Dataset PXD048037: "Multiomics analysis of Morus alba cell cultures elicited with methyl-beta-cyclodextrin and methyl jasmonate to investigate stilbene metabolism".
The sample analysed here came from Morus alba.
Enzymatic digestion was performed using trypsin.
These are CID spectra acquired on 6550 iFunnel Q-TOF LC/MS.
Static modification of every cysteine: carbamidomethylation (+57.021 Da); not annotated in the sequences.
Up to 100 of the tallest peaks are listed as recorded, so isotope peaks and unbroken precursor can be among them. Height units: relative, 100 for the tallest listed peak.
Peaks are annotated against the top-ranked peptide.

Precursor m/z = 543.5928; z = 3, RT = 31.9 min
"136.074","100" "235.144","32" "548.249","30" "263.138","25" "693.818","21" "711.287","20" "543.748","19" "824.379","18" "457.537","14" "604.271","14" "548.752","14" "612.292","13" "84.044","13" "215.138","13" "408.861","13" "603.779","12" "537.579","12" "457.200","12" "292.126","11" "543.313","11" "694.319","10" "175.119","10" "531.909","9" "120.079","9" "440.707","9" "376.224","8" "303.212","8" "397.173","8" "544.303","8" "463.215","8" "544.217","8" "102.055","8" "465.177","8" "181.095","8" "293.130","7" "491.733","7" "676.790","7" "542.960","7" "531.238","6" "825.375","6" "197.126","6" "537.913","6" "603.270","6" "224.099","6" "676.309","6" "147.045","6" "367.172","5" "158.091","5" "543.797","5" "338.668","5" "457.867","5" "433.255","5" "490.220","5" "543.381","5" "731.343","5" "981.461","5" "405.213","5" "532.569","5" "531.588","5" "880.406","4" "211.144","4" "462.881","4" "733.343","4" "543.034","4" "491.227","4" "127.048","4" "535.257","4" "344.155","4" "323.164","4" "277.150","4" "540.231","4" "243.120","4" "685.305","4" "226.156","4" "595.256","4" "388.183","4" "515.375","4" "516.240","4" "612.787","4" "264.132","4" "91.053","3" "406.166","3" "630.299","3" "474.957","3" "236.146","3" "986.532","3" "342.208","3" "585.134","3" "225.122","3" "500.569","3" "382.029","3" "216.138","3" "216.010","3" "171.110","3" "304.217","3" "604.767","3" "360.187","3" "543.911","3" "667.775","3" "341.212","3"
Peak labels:
m/z 175.12: y1
m/z 303.21: y2
m/z 676.31: y5
m/z 338.67: y5²⁺
m/z 733.34: y6
m/z 367.17: y6²⁺
m/z 880.41: y7
m/z 440.71: y7²⁺
m/z 981.46: y8
m/z 548.25: y9²⁺
m/z 612.29: y10²⁺
m/z 693.82: y11²⁺
m/z 462.88: y11³⁺
m/z 500.57: y12³⁺
m/z 158.09: y1-NH3
m/z 603.27: y10-H2O²⁺
m/z 603.78: y10-NH3²⁺
m/z 685.31: y11-NH3²⁺
m/z 225.12: b2-H2O
m/z 388.18: b3-H2O
m/z 516.24: b4-H2O
m/z 630.30: b5-H2O
m/z 731.34: b6-H2O
m/z 102.06: a1
m/z 215.14: a2
m/z 537.58: precursor-H2O³⁺
m/z 264.13: internal YQ-CO
m/z 292.13: internal YQ
m/z 344.16: internal QNT
m/z 405.21: internal LYQ
m/z 84.04: E-H2O immonium
m/z 120.08: F immonium
m/z 136.07: Y immonium
m/z 304.22: y2 isotope
m/z 537.91: precursor-H2O³⁺ isotope
m/z 548.75: y9²⁺ isotope
m/z 694.32: y11²⁺ isotope
First choice: ELYQNTFGDEEKR (secure)
PTMs: none; Theoretical neutral mass: 1627.7478 Da; Precursor error: +5.4 ppm; Share of listed intensity explained: 47%; Bonds covered: 10 of 12; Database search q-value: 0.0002; From protein: Patellin-3 (L484_008304, W9RNQ0); Protein positions: 383-395; Precursor neutral mass: 1627.757 Da; Order not fixed by the main ion series: D9-E11